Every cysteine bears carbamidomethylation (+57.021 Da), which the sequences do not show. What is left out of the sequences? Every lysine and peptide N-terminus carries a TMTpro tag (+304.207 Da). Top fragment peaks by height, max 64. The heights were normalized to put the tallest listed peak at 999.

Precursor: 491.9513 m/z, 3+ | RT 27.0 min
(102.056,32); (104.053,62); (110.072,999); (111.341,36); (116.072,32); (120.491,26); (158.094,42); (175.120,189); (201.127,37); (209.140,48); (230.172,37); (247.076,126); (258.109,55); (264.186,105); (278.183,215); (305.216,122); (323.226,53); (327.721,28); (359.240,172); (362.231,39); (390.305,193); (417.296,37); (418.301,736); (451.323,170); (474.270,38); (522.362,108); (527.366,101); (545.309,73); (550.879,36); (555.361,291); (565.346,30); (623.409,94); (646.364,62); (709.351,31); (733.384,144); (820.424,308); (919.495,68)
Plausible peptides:
1. LHVSSTADALR | 0.99
Mods: only the fixed ones; Molecular formula: C57[13C]7H109N17[15N]2O20; Share of listed intensity explained: 78%; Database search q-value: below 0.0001; Protein match: Spectrin beta chain (Sptbn4, Q8VIE5); Taxon: Mus musculus; Precursor neutral mass: 1472.832 Da; Order taken from the database: A9-L10
Fragment assignments: immonium H at 110.072; y1-NH3 at 158.094; y1 at 175.120; int(ADA) at 258.109; b2²⁺ at 278.183; whole tag at 305.216; b3²⁺ at 327.721; y3 at 359.240; b4-H2O²⁺ at 362.231; a1 at 390.305; b1 at 418.301; y4 at 474.270; a2 at 527.366; y5 at 545.309; b2 at 555.361; y6 at 646.364; y7 at 733.384; y8 at 820.424; y9 at 919.495

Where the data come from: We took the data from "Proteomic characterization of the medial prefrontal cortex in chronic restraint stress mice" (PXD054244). Species: Mus musculus. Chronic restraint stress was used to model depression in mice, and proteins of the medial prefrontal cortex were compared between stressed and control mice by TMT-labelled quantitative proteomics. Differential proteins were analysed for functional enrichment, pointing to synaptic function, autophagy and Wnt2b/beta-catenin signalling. The sample: material: medial prefrontal cortex. Digested with trypsin. The experiment used Orbitrap Fusion Lumos as its mass spectrometer.